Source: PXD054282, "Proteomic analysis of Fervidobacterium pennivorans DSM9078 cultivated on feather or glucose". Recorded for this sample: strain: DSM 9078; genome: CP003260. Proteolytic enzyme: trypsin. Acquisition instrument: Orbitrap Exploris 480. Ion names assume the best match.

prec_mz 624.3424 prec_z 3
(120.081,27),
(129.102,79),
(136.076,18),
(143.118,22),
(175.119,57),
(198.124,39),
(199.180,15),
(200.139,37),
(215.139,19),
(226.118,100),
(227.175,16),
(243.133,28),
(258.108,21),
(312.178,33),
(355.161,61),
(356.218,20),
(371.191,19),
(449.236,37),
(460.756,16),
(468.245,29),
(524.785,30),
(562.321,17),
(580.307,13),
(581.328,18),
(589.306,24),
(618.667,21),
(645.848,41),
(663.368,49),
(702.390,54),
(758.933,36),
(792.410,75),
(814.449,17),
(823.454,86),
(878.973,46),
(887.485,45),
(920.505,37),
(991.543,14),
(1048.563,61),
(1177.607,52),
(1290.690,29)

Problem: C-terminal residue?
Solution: It is arginine (R).

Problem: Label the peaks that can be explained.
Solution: 226.118 = b2 | 823.454 = b7 | 792.410 = y6 | 1048.563 = y9 | 355.161 = b3 | 175.119 = y1 | 702.390 = y12^2+ | 1177.607 = y10 | 663.368 = y5 | 878.973 = y15-17^2+ | 887.485 = y15^2+ | 645.848 = y11^2+ | 198.124 = a2 | 200.139 = int(AK) | 449.236 = y3 | 920.505 = y7 | 758.933 = y13^2+ | 312.178 = y2 | 524.785 = y9^2+ | 1290.690 = y11 | 468.245 = b4 | 243.133 = int(EI) | 589.306 = y10^2+ | 618.667 = precursor-17^3+ | 258.108 = int(QE) | 356.218 = int(EIL) | 371.191 = int(QEI) | 215.139 = int(TI) | 581.328 = b5 | 814.449 = y14-18^2+ | 562.321 = y4 | 460.756 = y7^2+ | 227.175 = int(IL) | 199.180 = int(IL-28) | 991.543 = y8

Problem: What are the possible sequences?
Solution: PQEILLEGAKETIHHR [0.99]